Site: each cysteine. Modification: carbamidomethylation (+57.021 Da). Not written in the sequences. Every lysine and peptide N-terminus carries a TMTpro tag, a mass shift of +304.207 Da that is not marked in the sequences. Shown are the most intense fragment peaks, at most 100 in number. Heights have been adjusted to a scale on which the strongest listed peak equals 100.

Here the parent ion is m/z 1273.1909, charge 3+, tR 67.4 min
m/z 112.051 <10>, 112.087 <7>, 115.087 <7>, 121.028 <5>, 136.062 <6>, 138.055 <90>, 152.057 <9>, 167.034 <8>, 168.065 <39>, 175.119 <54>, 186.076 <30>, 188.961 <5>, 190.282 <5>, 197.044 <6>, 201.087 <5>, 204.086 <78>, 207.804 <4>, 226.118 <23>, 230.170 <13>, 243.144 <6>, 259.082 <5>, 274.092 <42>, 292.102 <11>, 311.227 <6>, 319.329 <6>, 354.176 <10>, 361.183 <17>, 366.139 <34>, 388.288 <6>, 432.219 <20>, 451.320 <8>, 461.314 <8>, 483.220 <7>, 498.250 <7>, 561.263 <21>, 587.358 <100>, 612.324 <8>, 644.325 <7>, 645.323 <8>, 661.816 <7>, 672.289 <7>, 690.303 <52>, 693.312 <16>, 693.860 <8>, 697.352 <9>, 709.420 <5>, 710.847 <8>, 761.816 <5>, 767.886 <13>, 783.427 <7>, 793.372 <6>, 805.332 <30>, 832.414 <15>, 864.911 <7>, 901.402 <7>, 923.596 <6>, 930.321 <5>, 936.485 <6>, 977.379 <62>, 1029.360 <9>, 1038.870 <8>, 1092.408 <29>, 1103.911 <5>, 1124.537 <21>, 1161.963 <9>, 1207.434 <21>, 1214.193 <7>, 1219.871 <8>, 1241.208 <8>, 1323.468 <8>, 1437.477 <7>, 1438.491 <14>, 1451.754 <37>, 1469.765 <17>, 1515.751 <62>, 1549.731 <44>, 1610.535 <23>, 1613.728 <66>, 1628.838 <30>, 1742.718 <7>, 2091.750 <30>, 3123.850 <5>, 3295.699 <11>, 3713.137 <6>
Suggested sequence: RGS[+79.9663]PGGVEM[+15.9949]NVELPQQEGDDDDDGDDEEAADR (very strong)
Molecular formula: C141[13C]7H231N42[15N]2O70PS | Monoisotopic mass: 3816.5502 Da | Intensity explained: 51% | Order not fixed by the main ion series: G2-V7, M9-N10, V11-E12, P14-D19, G24-D25, A30-D31
Fragment matches: 175.119 y1; 361.183 y3; 432.219 y4; 561.263 y5; 690.303 y6; 805.332 y7; 977.379 y9; 1092.408 y10; 1207.434 y11; 1437.477 y13; 2091.750 y19; 461.314 b1; 498.250 b7++; 1124.537 b8; 693.312 b10++; 1613.728 b12; 672.289 y6-H2O; 587.358 b3-H3PO4; 644.325 b10-H3PO4++; 693.860 b11-H3PO4++; 1515.751 b12-H3PO4; 1549.731 b12-CH4SO; 1628.838 b13-H3PO4; 201.087 internal EA; 226.118 internal PQ; 354.176 internal PQQ; 483.220 internal PQQE; 112.087 R-NH3 immonium

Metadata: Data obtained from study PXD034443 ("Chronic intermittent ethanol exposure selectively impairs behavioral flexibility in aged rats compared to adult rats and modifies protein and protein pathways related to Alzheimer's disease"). Taxonomy: Rattus norvegicus. The sample: material: hippocampus; time: aged (70 weeks old at start); extract: phosphopeptide enrichment; tmt mix: ethanol gavage and water gavage rats; fraction: 11. Protease used: trypsin. The instrument was Q Exactive HF.